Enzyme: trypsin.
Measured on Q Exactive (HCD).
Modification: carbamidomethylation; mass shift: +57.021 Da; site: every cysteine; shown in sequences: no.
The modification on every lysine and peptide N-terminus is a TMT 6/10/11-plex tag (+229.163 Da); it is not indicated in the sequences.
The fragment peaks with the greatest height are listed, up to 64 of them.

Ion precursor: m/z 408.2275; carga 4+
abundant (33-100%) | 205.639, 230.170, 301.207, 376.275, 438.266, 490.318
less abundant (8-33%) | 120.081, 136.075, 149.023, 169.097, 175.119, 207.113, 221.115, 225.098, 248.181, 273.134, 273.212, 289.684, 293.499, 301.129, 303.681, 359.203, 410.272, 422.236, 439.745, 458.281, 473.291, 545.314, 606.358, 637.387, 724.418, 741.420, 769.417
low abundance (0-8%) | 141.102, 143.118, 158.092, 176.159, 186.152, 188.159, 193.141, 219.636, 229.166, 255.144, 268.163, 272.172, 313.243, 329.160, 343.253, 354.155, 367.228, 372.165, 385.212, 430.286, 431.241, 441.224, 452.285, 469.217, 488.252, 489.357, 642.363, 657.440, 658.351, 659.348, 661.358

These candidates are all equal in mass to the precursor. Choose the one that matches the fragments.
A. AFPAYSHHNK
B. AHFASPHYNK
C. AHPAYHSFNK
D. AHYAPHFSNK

Candidate C, AHPAYHSFNK. Series b and y, matched ions: 3 for A, 5 for B, 13 for C and 9 for D.

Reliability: secure, 99%
Interpreted peaks:
intact tag 230.170
b(1) 301.207
b(2) 438.266
y(2) 490.318
y(1) 376.275
imm(F) 120.081
a(1) 273.212
a(2) 410.272
y(4) 724.418
b(4)^2 303.681
y(3) 637.387
b(5) 769.417
y(2)-NH3 473.291
b(4) 606.358
y(5)-H2O^2 422.236
int. YH-CO 273.134
int. HS 225.098
imm(Y) 136.075
a(5) 741.420
int. YH 301.129
int. PA 169.097
b(7)-H2O^2 488.252
int. PA-CO 141.102
y(5)^2 431.241
int. HPAY 469.217
int. AYH 372.165
b(3)^2 268.163
b(5)^2 385.212
b(2)^2 219.636